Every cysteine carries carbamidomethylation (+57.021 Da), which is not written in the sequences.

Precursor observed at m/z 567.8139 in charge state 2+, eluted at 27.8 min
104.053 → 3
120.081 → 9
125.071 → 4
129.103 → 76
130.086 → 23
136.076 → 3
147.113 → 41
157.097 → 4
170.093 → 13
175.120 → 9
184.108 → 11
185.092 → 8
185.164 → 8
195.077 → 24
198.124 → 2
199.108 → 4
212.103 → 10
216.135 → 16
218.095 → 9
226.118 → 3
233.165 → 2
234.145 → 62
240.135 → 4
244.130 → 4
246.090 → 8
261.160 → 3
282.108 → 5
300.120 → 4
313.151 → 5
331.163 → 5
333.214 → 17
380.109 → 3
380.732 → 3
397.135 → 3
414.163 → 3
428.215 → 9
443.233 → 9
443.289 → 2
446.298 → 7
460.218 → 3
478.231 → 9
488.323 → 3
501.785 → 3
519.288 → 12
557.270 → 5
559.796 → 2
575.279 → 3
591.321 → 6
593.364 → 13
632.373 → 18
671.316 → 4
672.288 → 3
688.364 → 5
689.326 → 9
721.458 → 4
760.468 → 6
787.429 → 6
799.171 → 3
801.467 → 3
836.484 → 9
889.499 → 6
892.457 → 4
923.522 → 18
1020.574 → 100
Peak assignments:
120.081,F immonium
129.103,y(1)-H2O+
130.086,y(1)-NH3+
147.113,y(1)+
157.097,int(PS-CO)
184.108,a(2)+
185.092,int(PS)
195.077,b(2)-NH3+
212.103,b(2)+
216.135,y(2)-H2O+
233.165,int(FI-CO)
234.145,y(2)+
244.130,int(DK)
261.160,int(FI)
282.108,b(3)-NH3+
300.120,int(PSD)
313.151,int(SDK-H2O)
331.163,int(SDK)
333.214,y(3)+
397.135,b(4)-NH3+
414.163,b(4)+
428.215,int(PSDK)
446.298,y(4)+
478.231,int(SDKF)
488.323,int(KFIV)
501.785,y(9)-H2O++
593.364,y(5)+
671.316,b(6)-H2O+
688.364,int(PSDKFI)
689.326,b(6)+
721.458,y(6)+
836.484,y(7)+
923.522,y(8)+
1020.574,y(9)+
Interpretation: NPSDKFIVSK 99%
Chemical formula: C51H83N13O16
Protein match: Large ribosomal subunit protein uL2 (rplB, A0A0B7GXP4)
Residues: 262-271
Neutral mass: 1133.613 Da
Residues the ladder does not order: none

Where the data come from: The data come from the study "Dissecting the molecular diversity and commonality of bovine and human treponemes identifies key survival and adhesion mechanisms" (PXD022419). Sample details: material: cell pellet. Digestion enzyme: trypsin. Instrument used: Q Exactive.